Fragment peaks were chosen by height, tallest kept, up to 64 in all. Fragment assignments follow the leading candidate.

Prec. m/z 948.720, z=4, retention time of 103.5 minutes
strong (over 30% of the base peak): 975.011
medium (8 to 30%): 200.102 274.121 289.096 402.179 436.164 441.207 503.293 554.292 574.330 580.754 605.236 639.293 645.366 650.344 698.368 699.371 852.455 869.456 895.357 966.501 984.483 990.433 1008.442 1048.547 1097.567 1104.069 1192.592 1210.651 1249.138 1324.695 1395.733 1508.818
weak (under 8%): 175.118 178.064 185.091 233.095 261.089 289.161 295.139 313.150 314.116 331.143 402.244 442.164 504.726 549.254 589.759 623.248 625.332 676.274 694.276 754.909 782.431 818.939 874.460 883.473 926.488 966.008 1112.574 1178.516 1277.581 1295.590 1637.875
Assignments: 975.011 y_18++, 1097.567 y_10+, 1395.733 y_13+, 869.456 y_8+, 1048.547 y_19++, 289.096 int(C[Carbamidomethyl]Q), 650.344 y_18+++, 984.483 y_9+, 441.207 int(PSQQ), 1008.442 b_9+, 1324.695 y_12+, 645.366 y_6+, 966.501 y_26+++, 574.330 y_5+, 402.179 int(LC[Carbamidomethyl]Q), 1192.592 y_21++, 503.293 y_4+, 554.292 int(PSQQI), 699.371 y_19+++, 200.102 int(AQ), 1508.818 y_14+, 698.368 y_13++, 1104.069 y_20-NH3++, 274.121 int(LC[Carbamidomethyl]), 1210.651 y_11+, 990.433 b_9-H2O+, 895.357 b_8+, 605.236 b_5-H2O+, 1249.138 y_22++, 436.164 int(C[Carbamidomethyl]QF), 1178.516 b_11-H2O+, 782.431 y_7+, 314.116 b_3-H2O+, 926.488 y_17++, 1277.581 b_12-H2O+, 233.095 a_2+, 295.139 int(PSQ-H2O), 185.091 int(PS), 261.089 b_2+, 313.150 int(PSQ), 623.248 b_5+, 818.939 y_15++, 289.161 y_2+, 676.274 b_6-H2O+, 331.143 int(MAQ), 402.244 y_3+, 754.909 y_14++, 625.332 int(PSQQIA), 1112.574 y_20++, 966.008 y_18-H2O++, 1295.590 b_12+, 874.460 y_16-NH3++, 175.118 y_1+
Sequences that fit:
  EMAQYASNITSVLC[Carbamidomethyl]QFPSQQIANILDSHAATLNR	firm, 99%
Modified residues: carbamidomethylation on C14 | Molecular formula: C162H259N47O54S2 | Calculated monoisotopic mass: 3790.8407 Da | Explained intensity: 90% | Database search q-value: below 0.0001 | Organism: Homo sapiens | Order not shown by the fragments: E1-M2, A3-Y5, A6-N8, T10-V12, S18-Q19

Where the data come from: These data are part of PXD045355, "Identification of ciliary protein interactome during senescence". Species of origin: Homo sapiens. The sample: strain: RPTEC/TERT1; material: renal proximal tubular epithelial cells; genotype: APEX2 only; extract: streptavidin enrichment of biotinylated proteins. Protease for the digest: trypsin. Instrument: Q Exactive.